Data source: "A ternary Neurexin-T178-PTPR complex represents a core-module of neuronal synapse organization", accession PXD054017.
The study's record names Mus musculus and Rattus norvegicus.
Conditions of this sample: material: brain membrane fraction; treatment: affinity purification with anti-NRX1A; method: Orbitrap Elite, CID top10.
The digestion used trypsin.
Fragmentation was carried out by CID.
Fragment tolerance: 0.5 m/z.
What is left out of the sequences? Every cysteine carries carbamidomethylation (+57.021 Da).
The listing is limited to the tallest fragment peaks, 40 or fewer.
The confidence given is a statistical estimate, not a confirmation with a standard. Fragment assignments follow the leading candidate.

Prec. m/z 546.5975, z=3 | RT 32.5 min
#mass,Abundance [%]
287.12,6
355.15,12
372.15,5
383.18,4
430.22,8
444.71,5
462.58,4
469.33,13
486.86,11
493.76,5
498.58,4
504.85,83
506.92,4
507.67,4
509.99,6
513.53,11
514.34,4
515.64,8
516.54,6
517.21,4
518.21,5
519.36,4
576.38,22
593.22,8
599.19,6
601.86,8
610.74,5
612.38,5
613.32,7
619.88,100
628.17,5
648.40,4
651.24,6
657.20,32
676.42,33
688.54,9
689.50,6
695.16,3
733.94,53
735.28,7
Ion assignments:
- y6, 735.28
- y8++ +SD, 469.33
- y10++ +TI, 576.38
- y11++ +S, 619.88
- y12++ +L, 676.42
- y13++ +D, 733.94
- b3 +GND, 287.12
Proposed sequence: GNDLSTISDTSPM[Oxidation]KR - 90%
Error: -1.2 ppm
Cleavages seen: 6 of 14
Source protein: Voltage-dependent P/Q-type calcium channel subunit alpha-1A (Cacna1a, P97445)
Protein positions: 2061-2075
Taxon: Mus musculus
Residues the ladder does not order: G1-N2, T6-I7, S8-D9, T10-R15